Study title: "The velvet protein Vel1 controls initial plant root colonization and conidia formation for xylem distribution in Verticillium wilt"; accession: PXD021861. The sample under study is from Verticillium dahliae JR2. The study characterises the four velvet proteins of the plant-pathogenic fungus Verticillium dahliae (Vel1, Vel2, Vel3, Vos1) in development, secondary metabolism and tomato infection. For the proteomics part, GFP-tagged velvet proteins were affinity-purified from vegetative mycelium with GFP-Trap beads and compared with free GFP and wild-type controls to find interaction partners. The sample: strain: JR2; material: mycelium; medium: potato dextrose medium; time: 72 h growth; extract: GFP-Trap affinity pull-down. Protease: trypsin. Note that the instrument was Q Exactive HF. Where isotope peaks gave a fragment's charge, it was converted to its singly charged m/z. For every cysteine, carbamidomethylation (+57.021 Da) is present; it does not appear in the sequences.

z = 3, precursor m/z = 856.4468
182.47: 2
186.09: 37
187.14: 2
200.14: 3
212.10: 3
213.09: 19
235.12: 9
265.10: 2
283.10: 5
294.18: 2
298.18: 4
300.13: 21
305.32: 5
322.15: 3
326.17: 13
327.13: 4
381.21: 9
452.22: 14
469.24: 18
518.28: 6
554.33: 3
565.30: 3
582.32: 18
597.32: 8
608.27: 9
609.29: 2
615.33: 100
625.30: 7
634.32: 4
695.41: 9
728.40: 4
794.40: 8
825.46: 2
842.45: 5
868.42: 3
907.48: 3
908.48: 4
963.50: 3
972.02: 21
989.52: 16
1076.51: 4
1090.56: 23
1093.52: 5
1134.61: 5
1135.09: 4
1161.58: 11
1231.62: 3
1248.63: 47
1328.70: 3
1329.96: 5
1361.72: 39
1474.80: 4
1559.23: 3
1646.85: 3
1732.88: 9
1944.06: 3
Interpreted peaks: 294.18 -> y2 +FK, 381.21 -> y3 +S, 518.28 -> y4 +H, 615.33 -> y5 +P, 728.40 -> y6 +I, 842.45 -> y7 +N, 989.52 -> y8 +F, 1090.56 -> y9 +T, 1161.58 -> y10 +A, 1248.63 -> y11 +S, 1361.72 -> y12 +I, 1474.80 -> y13 +I, 1732.88 -> y16 +SGN, 972.02 -> y18++ +PL, 1134.61 -> y21++ +PDL, 186.09 -> b2 +NA, 300.13 -> b3 +N, 625.30 -> b6 +PDL, 1093.52 -> b11, 597.32 -> y5-H2O, 1231.62 -> y11-NH3, 963.50 -> y18-NH3++, 283.10 -> b3-NH3, 608.27 -> b6-NH3, 1076.51 -> b11-NH3, 212.10 -> internal NP, 213.09 -> internal PD, 235.12 -> internal PH, 298.18 -> internal PLS, 322.15 -> internal PHS, 326.17 -> internal PDL, 327.13 -> internal NPD, 469.24 -> internal PLSGN, 582.32 -> internal PLSGNI
Possible identities:
1) NANPDLPLSGNIISATFNIPHSFK - 99%
Monoisotopic mass: 2566.3180 Da
Mass error: +0.2 ppm
Source protein: Uncharacterized protein (BJF96_g8977, A0A2J8BSG9)
Observed mass: 2566.319 Da
Order not shown by the fragments: N1-A2, P4-L6, P7-L8, S9-N11, F23-K24